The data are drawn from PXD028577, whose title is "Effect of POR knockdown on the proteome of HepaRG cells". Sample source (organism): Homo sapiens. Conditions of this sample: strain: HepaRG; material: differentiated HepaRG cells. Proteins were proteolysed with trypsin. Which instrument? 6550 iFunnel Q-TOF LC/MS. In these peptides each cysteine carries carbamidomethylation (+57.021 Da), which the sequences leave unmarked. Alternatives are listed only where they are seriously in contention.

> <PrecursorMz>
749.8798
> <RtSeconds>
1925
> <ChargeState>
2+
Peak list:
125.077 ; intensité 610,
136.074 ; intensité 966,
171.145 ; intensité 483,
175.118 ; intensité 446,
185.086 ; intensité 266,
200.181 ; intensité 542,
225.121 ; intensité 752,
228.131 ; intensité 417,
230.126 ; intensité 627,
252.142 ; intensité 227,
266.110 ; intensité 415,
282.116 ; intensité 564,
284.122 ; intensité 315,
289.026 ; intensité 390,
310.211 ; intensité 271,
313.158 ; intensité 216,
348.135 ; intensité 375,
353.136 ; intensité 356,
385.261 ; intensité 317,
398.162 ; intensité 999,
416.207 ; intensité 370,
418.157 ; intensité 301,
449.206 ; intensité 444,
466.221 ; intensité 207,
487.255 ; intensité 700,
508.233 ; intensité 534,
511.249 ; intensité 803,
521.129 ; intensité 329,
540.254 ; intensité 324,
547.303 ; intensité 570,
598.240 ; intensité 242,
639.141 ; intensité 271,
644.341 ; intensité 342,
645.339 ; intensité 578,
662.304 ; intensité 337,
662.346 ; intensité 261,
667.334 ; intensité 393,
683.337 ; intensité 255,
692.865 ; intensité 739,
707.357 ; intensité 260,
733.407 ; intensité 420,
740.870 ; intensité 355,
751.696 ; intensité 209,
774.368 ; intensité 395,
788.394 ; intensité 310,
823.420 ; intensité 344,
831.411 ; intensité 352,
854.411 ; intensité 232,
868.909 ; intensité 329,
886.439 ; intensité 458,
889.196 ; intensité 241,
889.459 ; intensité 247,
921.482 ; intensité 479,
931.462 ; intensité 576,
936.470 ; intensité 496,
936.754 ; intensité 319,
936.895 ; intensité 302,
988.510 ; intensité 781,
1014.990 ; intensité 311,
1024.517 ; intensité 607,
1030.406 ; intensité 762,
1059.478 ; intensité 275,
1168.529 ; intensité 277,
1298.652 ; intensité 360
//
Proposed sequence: DPANITLEPMEIR
Probability correct: 0.99
Chemical formula: C64H107N17O22S | Error: -3.1 ppm | Cleavages seen: 6 of 12 | Taxon: Homo sapiens | Precursor neutral mass: 1497.745 Da | Order taken from the database: D1-A3, T6-L7, P9-I12
Peak annotations:
175.118 y1+
266.110 b3-H2O+
284.122 b3+
398.162 b4+
511.249 b5+
645.339 y5+
707.357 b7-H2O+
740.870 p-H2O++
774.368 y6+
854.411 b8+
988.510 y8+